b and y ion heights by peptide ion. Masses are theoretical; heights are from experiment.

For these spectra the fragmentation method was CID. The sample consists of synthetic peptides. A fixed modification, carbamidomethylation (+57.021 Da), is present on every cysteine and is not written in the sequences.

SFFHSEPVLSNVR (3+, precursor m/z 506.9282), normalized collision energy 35
Mz=235.108 | h=4 | ann=b2+
Mz=274.187 | h=4 | ann=y2+
Mz=294.677 | h=38 | ann=y5++
Mz=368.158 | h=6 | ann=b6++
Mz=388.230 | h=14 | ann=y3+
Mz=392.737 | h=38 | ann=y7++
Mz=416.685 | h=26 | ann=b7++
Mz=457.259 | h=12 | ann=y8++
Mz=466.219 | h=100 | ann=b8++
Mz=475.262 | h=69 | ann=y4+
Mz=500.775 | h=24 | ann=y9++
Mz=519.235 | h=2 | ann=b4+
Mz=522.761 | h=52 | ann=b9++
Mz=566.277 | h=10 | ann=b10++
Mz=588.346 | h=67 | ann=y5+
Mz=606.267 | h=2 | ann=b5+
Mz=623.299 | h=6 | ann=b11++
Mz=642.838 | h=16 | ann=y11++
Mz=672.833 | h=3 | ann=b12++
Mz=687.415 | h=5 | ann=y6+
Mz=716.373 | h=2 | ann=y12++
Mz=735.310 | h=19 | ann=b6+
Mz=784.468 | h=7 | ann=y7+
Mz=832.362 | h=3 | ann=b7+
Mz=931.431 | h=30 | ann=b8+
Mz=1044.515 | h=1 | ann=b9+

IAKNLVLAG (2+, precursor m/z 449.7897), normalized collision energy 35
Mz=147.076 | h=16 | ann=y2+
Mz=185.128 | h=20 | ann=b2+
Mz=260.160 | h=20 | ann=y3+
Mz=313.223 | h=2 | ann=b3+
Mz=320.213 | h=2 | ann=b6++
Mz=359.229 | h=9 | ann=y4+
Mz=376.755 | h=21 | ann=b7++
Mz=393.248 | h=47 | ann=y8++
Mz=412.274 | h=100 | ann=b8++
Mz=427.266 | h=3 | ann=b4+
Mz=540.350 | h=14 | ann=b5+
Mz=586.356 | h=1 | ann=y6+
Mz=639.419 | h=44 | ann=b6+
Mz=714.451 | h=22 | ann=y7+
Mz=752.503 | h=53 | ann=b7+
Mz=785.488 | h=14 | ann=y8+

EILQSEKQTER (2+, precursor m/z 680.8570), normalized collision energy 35
Mz=243.134 | h=9 | ann=b2+
Mz=304.162 | h=3 | ann=y2+
Mz=356.218 | h=3 | ann=b3+
Mz=405.209 | h=16 | ann=y3+
Mz=439.222 | h=5 | ann=y7++
Mz=484.277 | h=2 | ann=b4+
Mz=503.252 | h=11 | ann=y8++
Mz=533.268 | h=28 | ann=y4+
Mz=559.794 | h=100 | ann=y9++
Mz=616.336 | h=23 | ann=y10++
Mz=661.363 | h=36 | ann=y5+
Mz=700.351 | h=2 | ann=b6+
Mz=790.405 | h=23 | ann=y6+
Mz=877.437 | h=84 | ann=y7+
Mz=956.505 | h=5 | ann=b8+
Mz=1005.496 | h=30 | ann=y8+
Mz=1118.580 | h=16 | ann=y9+
Mz=1186.595 | h=5 | ann=b10+

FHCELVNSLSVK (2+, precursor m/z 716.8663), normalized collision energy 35
Mz=246.181 | h=2 | ann=y2+
Mz=285.135 | h=42 | ann=b2+
Mz=333.213 | h=5 | ann=y3+
Mz=445.165 | h=13 | ann=b3+
Mz=446.297 | h=6 | ann=y4+
Mz=533.329 | h=5 | ann=y5+
Mz=550.763 | h=1 | ann=b9++
Mz=574.208 | h=10 | ann=b4+
Mz=574.803 | h=4 | ann=y10++
Mz=594.279 | h=2 | ann=b10++
Mz=643.332 | h=43 | ann=y11++
Mz=647.372 | h=20 | ann=y6+
Mz=687.292 | h=15 | ann=b5+
Mz=746.441 | h=19 | ann=y7+
Mz=786.360 | h=14 | ann=b6+
Mz=859.525 | h=16 | ann=y8+
Mz=900.403 | h=5 | ann=b7+
Mz=987.435 | h=4 | ann=b8+
Mz=988.567 | h=25 | ann=y9+
Mz=1100.519 | h=7 | ann=b9+
Mz=1148.598 | h=100 | ann=y10+
Mz=1187.551 | h=3 | ann=b10+
Mz=1286.620 | h=3 | ann=b11+

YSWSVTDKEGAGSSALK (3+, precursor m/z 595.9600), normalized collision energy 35
Mz=251.103 | h=10 | ann=b2+
Mz=253.153 | h=1 | ann=y5++
Mz=260.197 | h=2 | ann=y2+
Mz=317.182 | h=3 | ann=y7++
Mz=331.234 | h=1 | ann=y3+
Mz=345.693 | h=3 | ann=y8++
Mz=410.214 | h=3 | ann=y9++
Mz=418.266 | h=1 | ann=y4+
Mz=437.182 | h=4 | ann=b3+
Mz=474.261 | h=4 | ann=y10++
Mz=484.230 | h=2 | ann=b8++
Mz=505.298 | h=4 | ann=y5+
Mz=524.214 | h=14 | ann=b4+
Mz=531.775 | h=5 | ann=y11++
Mz=548.751 | h=21 | ann=b9++
Mz=562.320 | h=29 | ann=y6+
Mz=577.262 | h=13 | ann=b10++
Mz=582.299 | h=50 | ann=y12++
Mz=612.780 | h=1 | ann=b11++
Mz=623.282 | h=6 | ann=b5+
Mz=631.833 | h=14 | ann=y13++
Mz=633.357 | h=6 | ann=y7+
Mz=641.291 | h=2 | ann=b12++
Mz=675.349 | h=50 | ann=y14++
Mz=684.807 | h=1 | ann=b13++
Mz=690.378 | h=17 | ann=y8+
Mz=768.389 | h=100 | ann=y15++
Mz=811.905 | h=24 | ann=y16++
Mz=819.421 | h=5 | ann=y9+
Mz=820.384 | h=6 | ann=b16++
Mz=839.357 | h=2 | ann=b7+
Mz=967.452 | h=1 | ann=b8+
Mz=1062.543 | h=1 | ann=y11+
Mz=1096.495 | h=3 | ann=b9+

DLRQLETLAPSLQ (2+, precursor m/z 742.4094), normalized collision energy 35
Mz=260.160 | h=3 | ann=y2+
Mz=444.245 | h=69 | ann=y4+
Mz=515.282 | h=25 | ann=y5+
Mz=520.790 | h=1 | ann=b9++
Mz=626.362 | h=2 | ann=b5+
Mz=628.366 | h=3 | ann=y6+
Mz=669.375 | h=5 | ann=b12++
Mz=729.414 | h=5 | ann=y7+
Mz=755.405 | h=6 | ann=b6+
Mz=856.452 | h=3 | ann=b7+
Mz=858.457 | h=2 | ann=y8+
Mz=969.536 | h=31 | ann=b8+
Mz=1040.573 | h=100 | ann=b9+
Mz=1224.658 | h=1 | ann=b11+
Mz=1337.742 | h=5 | ann=b12+

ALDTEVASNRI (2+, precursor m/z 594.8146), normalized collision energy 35
Mz=185.128 | h=2 | ann=b2+
Mz=288.203 | h=4 | ann=y2+
Mz=300.155 | h=4 | ann=b3+
Mz=330.195 | h=2 | ann=y6++
Mz=401.203 | h=7 | ann=b4+
Mz=402.246 | h=13 | ann=y3+
Mz=445.241 | h=4 | ann=y8++
Mz=489.278 | h=42 | ann=y4+
Mz=502.754 | h=3 | ann=y9++
Mz=529.267 | h=93 | ann=b10++
Mz=530.246 | h=100 | ann=b5+
Mz=559.296 | h=5 | ann=y10++
Mz=560.315 | h=46 | ann=y5+
Mz=629.314 | h=25 | ann=b6+
Mz=659.383 | h=44 | ann=y6+
Mz=700.351 | h=24 | ann=b7+
Mz=787.383 | h=8 | ann=b8+
Mz=788.426 | h=13 | ann=y7+
Mz=889.474 | h=9 | ann=y8+
Mz=901.426 | h=2 | ann=b9+
Mz=1004.501 | h=13 | ann=y9+
Mz=1057.527 | h=4 | ann=b10+

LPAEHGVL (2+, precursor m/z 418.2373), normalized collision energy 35
Mz=132.102 | h=7 | ann=y1+
Mz=211.144 | h=6 | ann=b2+
Mz=231.170 | h=2 | ann=y2+
Mz=282.181 | h=7 | ann=b3+
Mz=288.192 | h=1 | ann=y3+
Mz=303.156 | h=3 | ann=b6++
Mz=313.169 | h=2 | ann=y6++
Mz=352.690 | h=67 | ann=b7++
Mz=361.695 | h=100 | ann=y7++
Mz=425.251 | h=2 | ann=y4+
Mz=548.283 | h=6 | ann=b5+
Mz=554.293 | h=1 | ann=y5+
Mz=605.304 | h=7 | ann=b6+
Mz=625.330 | h=22 | ann=y6+
Mz=704.373 | h=30 | ann=b7+
Mz=722.383 | h=26 | ann=y7+

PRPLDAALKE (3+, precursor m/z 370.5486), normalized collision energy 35
Mz=148.060 | h=16 | ann=y1+
Mz=195.123 | h=9 | ann=y3++
Mz=230.642 | h=14 | ann=y4++
Mz=232.653 | h=12 | ann=b4++
Mz=254.161 | h=44 | ann=b2+
Mz=266.160 | h=20 | ann=y5++
Mz=276.155 | h=17 | ann=y2+
Mz=290.166 | h=100 | ann=b5++
Mz=323.674 | h=5 | ann=y6++
Mz=325.685 | h=75 | ann=b6++
Mz=351.214 | h=3 | ann=b3+
Mz=361.203 | h=38 | ann=b7++
Mz=389.239 | h=79 | ann=y3+
Mz=417.745 | h=8 | ann=b8++
Mz=428.742 | h=25 | ann=y8++
Mz=460.277 | h=72 | ann=y4+
Mz=464.298 | h=20 | ann=b4+
Mz=481.793 | h=10 | ann=b9++
Mz=506.793 | h=13 | ann=y9++
Mz=531.314 | h=58 | ann=y5+
Mz=579.325 | h=38 | ann=b5+
Mz=646.341 | h=10 | ann=y6+
Mz=650.362 | h=24 | ann=b6+
Mz=721.399 | h=10 | ann=b7+
Mz=834.483 | h=14 | ann=b8+

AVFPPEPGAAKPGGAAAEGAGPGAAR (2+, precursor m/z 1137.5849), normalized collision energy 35
Mz=471.267 | h=2 | ann=y5+
Mz=528.289 | h=1 | ann=y6+
Mz=641.329 | h=2 | ann=b6+
Mz=656.347 | h=7 | ann=y8+
Mz=785.390 | h=1 | ann=y9+
Mz=817.424 | h=19 | ann=y20++
Mz=856.427 | h=1 | ann=y10+
Mz=866.441 | h=2 | ann=b9+
Mz=881.945 | h=3 | ann=y21++
Mz=927.464 | h=2 | ann=y11+
Mz=930.472 | h=4 | ann=y22++
Mz=937.478 | h=2 | ann=b10+
Mz=978.998 | h=100 | ann=y23++
Mz=1052.532 | h=19 | ann=y24++
Mz=1055.523 | h=2 | ann=y13+
Mz=1065.573 | h=2 | ann=b11+
Mz=1102.066 | h=1 | ann=y25++
Mz=1112.544 | h=2 | ann=y14+
Mz=1209.597 | h=34 | ann=y15+
Mz=1337.692 | h=4 | ann=y16+
Mz=1408.729 | h=4 | ann=y17+
Mz=1618.822 | h=3 | ann=b18+
Mz=1633.840 | h=12 | ann=y20+
Mz=1859.936 | h=3 | ann=y22+
Mz=1956.989 | h=1 | ann=y23+
Mz=1957.977 | h=1 | ann=b23+

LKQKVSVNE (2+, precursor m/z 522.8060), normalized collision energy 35
Mz=242.186 | h=27 | ann=b2+
Mz=262.103 | h=24 | ann=y2+
Mz=338.187 | h=1 | ann=y6++
Mz=342.724 | h=1 | ann=b6++
Mz=361.172 | h=5 | ann=y3+
Mz=370.245 | h=16 | ann=b3+
Mz=392.258 | h=5 | ann=b7++
Mz=402.217 | h=2 | ann=y7++
Mz=448.204 | h=16 | ann=y4+
Mz=449.279 | h=44 | ann=b8++
Mz=466.264 | h=47 | ann=y8++
Mz=498.340 | h=14 | ann=b4+
Mz=547.272 | h=8 | ann=y5+
Mz=597.408 | h=27 | ann=b5+
Mz=675.367 | h=26 | ann=y6+
Mz=684.440 | h=10 | ann=b6+
Mz=783.509 | h=35 | ann=b7+
Mz=803.426 | h=100 | ann=y7+
Mz=897.552 | h=5 | ann=b8+
Mz=931.521 | h=2 | ann=y8+

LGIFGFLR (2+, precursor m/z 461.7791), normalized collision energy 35
Mz=171.113 | h=4 | ann=b2+
Mz=175.119 | h=3 | ann=y1+
Mz=284.197 | h=24 | ann=b3+
Mz=288.203 | h=5 | ann=y2+
Mz=376.726 | h=30 | ann=y6++
Mz=431.265 | h=19 | ann=b4+
Mz=435.271 | h=10 | ann=y3+
Mz=488.287 | h=5 | ann=b5+
Mz=492.293 | h=67 | ann=y4+
Mz=635.355 | h=3 | ann=b6+
Mz=639.361 | h=100 | ann=y5+
Mz=748.439 | h=4 | ann=b7+
Mz=752.445 | h=12 | ann=y6+
Mz=809.467 | h=13 | ann=y7+

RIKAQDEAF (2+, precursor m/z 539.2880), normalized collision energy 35
Mz=166.086 | h=16 | ann=y1+
Mz=237.123 | h=15 | ann=y2+
Mz=270.192 | h=39 | ann=b2+
Mz=299.195 | h=9 | ann=b5++
Mz=356.709 | h=43 | ann=b6++
Mz=366.166 | h=12 | ann=y3+
Mz=398.287 | h=41 | ann=b3+
Mz=404.695 | h=6 | ann=y7++
Mz=421.230 | h=41 | ann=b7++
Mz=456.749 | h=100 | ann=b8++
Mz=469.325 | h=31 | ann=b4+
Mz=481.193 | h=5 | ann=y4+
Mz=597.383 | h=41 | ann=b5+
Mz=609.251 | h=4 | ann=y5+
Mz=680.289 | h=4 | ann=y6+
Mz=712.410 | h=54 | ann=b6+
Mz=808.384 | h=6 | ann=y7+
Mz=841.453 | h=27 | ann=b7+
Mz=912.490 | h=14 | ann=b8+
Mz=921.468 | h=2 | ann=y8+

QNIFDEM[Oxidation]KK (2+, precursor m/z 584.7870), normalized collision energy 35
Mz=551.286 | h=67 | ann=y4+
Mz=666.313 | h=33 | ann=y5+
Mz=813.381 | h=100 | ann=y6+
Mz=926.465 | h=33 | ann=y7+